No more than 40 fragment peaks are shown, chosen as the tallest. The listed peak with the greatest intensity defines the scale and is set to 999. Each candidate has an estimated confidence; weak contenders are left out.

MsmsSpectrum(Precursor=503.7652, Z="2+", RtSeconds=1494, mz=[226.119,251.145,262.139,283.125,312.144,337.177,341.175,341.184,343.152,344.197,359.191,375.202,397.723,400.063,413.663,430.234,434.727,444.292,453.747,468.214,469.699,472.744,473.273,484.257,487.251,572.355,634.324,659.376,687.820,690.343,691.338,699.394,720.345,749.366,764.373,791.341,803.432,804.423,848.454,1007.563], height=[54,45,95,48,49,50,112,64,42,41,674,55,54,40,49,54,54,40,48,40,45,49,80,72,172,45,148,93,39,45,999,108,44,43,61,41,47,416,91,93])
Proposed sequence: TTIGFGAPN[+0.9840]K
Match confidence: 0.98
PTMs: deamidation on N9 | Elemental formula: C45H71N11O15 | Mass error: +2.7 ppm | Explained intensity: 60% | Cleavages seen: 6 of 9 | Source protein: Transketolase (tkt, Q57BF3) | Species: Brucella abortus | Order not shown by the fragments: G6-A7, N9-K10
Matched peaks:
- 691.338: y(7)
- 359.191: y(3)
- 804.423: y(8)
- 487.251: y(5)
- 634.324: y(6)
- 262.139: y(2)
- 341.184: y(3)-H2O
- 375.202: internal-IGFG
- 226.119: internal-GAP

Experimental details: Sample from Brucella abortus. The sample: material: cell lysate; extract: Strep-tag affinity pull-down of MpcA (MagStrep XT beads). Protein digestion was performed with trypsin. Acquisition instrument: timsTOF Pro.